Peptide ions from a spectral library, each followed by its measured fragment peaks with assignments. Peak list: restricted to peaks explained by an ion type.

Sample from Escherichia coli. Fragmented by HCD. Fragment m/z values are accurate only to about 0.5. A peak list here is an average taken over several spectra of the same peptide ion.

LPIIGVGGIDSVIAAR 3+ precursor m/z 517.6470
211.13 = 12 <b2>; 229.14 = 9 <y2-NH3>; 246.15 = 9 <y2>; 317.23 = 38 <y3>; 324.24 = 15 <b3>
409.37 = 6 <a4>; 413.23 = 6 <y4-NH3>; 430.31 = 100 <y4>; 431.27 = 23 <y4 iso1>; 437.32 = 10 <b4>
494.41 = 5 <b5>; 529.41 = 18 <y5 or y11++>; 565.40 = 7 <a6>; 593.41 = 11 <b6>; 599.37 = 8 <y6-NH3>
616.42 = 26 <y6>; 650.43 = 6 <b7>; 707.47 = 32 <b8>; 708.47 = 10 <b8 iso1>; 713.46 = 7 <y7-H2O>
731.42 = 35 <y7>; 732.46 = 13 <y7 iso1>; 820.56 = 8 <b9>; 935.56 = 10 <b10>; 936.52 = 6 <b10 iso1>
1004.59 = 15 <b11-H2O>; 1005.59 = 8 <b11-H2O iso1>; 1022.59 = 7 <b11>
Match probability: 0.99

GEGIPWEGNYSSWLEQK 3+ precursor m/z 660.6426
244.13 = 100 <b3>; 258.18 = 43 <y2-NH3>; 275.15 = 28 <y2>; 329.18 = 85 <a4>; 357.14 = 24 <b4>
404.27 = 33 <y3>; 517.33 = 61 <y4>; 518.23 = 22 <y4 iso1>; 703.34 = 39 <y5>; 704.45 = 19 <y5 iso1>
772.41 = 13 <y6-H2O>; 790.47 = 72 <y6>; 791.46 = 35 <y6 iso1>; 812.65 = 57 <y13++>; 877.45 = 68 <y7>
878.49 = 24 <y7 iso1>; 1040.53 = 15 <y8>; 1211.56 = 34 <y10>; 1212.59 = 23 <y10 iso1>; 1322.64 = 11 <y11-H2O>
1323.57 = 14 <y11-NH3>; 1340.55 = 43 <y11>; 1341.58 = 28 <y11 iso1>
Match probability: 0.99